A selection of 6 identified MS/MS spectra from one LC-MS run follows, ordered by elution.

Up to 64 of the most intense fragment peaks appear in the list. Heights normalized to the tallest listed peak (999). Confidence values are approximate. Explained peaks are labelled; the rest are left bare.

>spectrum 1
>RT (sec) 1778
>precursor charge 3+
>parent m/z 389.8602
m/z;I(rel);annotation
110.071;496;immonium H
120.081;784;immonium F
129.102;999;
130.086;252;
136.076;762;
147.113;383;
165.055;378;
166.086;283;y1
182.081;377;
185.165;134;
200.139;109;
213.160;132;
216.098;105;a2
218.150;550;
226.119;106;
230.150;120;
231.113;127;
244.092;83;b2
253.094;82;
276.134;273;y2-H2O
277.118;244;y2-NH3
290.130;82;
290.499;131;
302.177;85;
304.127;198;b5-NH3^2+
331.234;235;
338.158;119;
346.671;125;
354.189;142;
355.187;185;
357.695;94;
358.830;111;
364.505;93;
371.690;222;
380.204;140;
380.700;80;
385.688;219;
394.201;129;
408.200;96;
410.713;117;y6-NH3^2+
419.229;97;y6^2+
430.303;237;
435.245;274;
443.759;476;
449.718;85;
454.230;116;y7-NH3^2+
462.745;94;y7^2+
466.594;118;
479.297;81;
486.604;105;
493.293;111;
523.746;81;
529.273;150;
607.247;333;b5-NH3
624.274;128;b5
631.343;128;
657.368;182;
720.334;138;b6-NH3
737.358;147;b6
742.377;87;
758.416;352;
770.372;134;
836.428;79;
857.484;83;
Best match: NESHRLHQF 99%

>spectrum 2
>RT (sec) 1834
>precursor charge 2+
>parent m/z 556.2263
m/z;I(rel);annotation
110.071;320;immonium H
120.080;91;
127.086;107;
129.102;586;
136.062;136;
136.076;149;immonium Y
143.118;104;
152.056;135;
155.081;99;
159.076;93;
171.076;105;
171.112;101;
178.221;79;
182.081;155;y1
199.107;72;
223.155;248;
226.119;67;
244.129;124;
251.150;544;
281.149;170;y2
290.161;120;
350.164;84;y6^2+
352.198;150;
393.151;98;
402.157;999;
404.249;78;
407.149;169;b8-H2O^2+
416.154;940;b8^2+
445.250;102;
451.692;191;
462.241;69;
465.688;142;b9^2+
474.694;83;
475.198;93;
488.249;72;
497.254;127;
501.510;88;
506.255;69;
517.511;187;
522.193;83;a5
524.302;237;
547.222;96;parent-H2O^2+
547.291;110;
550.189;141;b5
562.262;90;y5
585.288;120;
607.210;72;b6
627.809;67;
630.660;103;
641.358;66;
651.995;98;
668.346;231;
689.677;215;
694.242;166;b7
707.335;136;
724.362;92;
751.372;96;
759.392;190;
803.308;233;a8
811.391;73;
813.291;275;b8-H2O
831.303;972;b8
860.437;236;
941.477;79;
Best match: [-17.0265]-QEGDHGSHVY 99%
Apparently also in the isolation window: HLTPEEKSAV/2 at m/z 555.79, with b2 251.150, b3 352.198, y4 404.249, b6 707.335, y7 759.392, y8 860.437

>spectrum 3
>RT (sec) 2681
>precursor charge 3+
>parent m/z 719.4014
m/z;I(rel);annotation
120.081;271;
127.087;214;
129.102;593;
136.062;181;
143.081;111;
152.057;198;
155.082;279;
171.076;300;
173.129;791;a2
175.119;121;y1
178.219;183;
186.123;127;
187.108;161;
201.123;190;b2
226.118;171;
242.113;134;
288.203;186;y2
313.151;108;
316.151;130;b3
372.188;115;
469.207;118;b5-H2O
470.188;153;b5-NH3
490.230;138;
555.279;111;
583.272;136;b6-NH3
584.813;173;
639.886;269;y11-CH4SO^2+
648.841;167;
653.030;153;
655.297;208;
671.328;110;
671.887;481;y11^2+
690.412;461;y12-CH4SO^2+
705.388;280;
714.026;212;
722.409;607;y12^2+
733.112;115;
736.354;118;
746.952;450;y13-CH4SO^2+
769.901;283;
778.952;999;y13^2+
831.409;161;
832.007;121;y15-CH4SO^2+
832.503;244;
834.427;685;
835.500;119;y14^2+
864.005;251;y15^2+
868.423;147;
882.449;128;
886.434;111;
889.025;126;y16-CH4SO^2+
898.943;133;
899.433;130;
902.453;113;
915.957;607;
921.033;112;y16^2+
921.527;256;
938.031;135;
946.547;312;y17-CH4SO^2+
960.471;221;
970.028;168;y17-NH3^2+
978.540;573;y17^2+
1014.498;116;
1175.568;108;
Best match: SIDNGLLTPTM[+15.9949]KAKRPELR 99%

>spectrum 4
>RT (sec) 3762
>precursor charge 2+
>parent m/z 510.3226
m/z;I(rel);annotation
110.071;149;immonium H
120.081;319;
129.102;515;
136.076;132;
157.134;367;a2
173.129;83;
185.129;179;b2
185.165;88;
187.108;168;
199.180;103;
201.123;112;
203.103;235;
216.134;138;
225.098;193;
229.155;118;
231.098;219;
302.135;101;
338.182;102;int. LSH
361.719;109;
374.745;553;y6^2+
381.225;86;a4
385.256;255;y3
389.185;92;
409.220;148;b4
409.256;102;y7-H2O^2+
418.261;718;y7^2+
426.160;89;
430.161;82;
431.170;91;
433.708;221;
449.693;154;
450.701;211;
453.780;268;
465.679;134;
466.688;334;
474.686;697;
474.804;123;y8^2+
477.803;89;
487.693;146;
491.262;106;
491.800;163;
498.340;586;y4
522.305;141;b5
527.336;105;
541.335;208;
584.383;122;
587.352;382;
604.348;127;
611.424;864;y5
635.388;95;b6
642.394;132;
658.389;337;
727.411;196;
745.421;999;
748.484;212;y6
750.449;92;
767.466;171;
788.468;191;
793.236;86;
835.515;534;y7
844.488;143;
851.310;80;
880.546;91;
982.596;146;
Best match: ALSHLLPRL 99%

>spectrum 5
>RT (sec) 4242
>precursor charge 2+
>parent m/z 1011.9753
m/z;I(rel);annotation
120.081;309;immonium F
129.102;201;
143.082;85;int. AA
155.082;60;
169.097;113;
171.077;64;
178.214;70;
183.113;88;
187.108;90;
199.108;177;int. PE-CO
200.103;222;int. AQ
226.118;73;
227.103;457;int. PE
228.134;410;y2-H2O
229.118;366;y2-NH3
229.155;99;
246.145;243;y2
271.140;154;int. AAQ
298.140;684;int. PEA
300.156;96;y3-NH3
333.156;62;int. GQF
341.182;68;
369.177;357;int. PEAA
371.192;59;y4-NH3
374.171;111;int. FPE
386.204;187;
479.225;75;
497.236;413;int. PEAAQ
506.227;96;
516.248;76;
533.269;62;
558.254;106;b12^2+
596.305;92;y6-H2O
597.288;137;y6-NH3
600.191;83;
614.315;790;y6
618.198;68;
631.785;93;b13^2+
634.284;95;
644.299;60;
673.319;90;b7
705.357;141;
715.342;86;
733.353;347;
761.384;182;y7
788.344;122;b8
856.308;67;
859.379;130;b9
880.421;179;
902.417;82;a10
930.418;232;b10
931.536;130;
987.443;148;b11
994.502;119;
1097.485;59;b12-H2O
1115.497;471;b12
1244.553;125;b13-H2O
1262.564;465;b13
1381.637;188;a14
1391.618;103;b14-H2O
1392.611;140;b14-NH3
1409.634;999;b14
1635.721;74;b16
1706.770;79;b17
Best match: KLSGGDDDAAGQFFPEAAQV 99%

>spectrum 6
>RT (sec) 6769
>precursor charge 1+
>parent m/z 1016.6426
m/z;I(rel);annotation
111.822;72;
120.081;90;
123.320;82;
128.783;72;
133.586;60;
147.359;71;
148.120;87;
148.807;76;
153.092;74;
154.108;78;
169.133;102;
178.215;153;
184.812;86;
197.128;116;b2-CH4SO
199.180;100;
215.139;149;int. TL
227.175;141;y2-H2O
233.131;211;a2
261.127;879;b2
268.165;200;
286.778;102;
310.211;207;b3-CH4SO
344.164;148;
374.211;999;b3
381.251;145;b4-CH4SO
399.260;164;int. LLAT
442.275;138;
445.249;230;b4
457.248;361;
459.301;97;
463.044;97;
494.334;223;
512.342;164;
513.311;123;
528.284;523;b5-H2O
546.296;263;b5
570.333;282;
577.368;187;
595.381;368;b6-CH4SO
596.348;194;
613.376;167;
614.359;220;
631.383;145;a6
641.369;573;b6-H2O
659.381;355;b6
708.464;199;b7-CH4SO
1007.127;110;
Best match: M[+15.9949]LLATLLLL 99%

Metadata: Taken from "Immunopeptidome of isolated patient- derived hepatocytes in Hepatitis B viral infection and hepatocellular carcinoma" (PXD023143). The biological source of the sample is Homo sapiens. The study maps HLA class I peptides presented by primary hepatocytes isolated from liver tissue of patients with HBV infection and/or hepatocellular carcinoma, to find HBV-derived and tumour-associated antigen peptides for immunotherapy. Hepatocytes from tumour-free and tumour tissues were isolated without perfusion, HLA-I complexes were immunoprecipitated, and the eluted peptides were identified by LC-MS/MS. Conditions of this sample: extract: HLA-I bound peptides (immunoprecipitation). The analysis was done without digesting the sample with a protease. Mass spectrometer: Orbitrap Fusion Lumos. Fragmentation method: HCD.